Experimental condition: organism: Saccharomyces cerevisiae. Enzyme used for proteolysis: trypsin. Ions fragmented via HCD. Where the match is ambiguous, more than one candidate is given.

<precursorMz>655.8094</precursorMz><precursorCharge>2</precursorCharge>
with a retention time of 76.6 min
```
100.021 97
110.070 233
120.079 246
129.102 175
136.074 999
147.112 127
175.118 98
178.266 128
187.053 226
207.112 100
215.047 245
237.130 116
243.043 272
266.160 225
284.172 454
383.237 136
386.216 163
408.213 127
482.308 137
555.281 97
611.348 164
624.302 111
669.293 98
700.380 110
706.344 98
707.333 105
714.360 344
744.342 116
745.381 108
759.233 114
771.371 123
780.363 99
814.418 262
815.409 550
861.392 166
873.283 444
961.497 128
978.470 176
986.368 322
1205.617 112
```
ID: SDFFNGKEPNR (fairly high)
Chemical formula: C57H83N17O19
Share of listed intensity explained: 12%
Bond coverage: 5 of 10
Cleavage: one end was not made by the enzyme
Assigned peaks: [(120.079, "immonium F"), (175.118, "y(1)+"), (386.216, "y(3)+"), (700.380, "y(6)+"), (814.418, "y(7)+"), (961.497, "y(8)+")]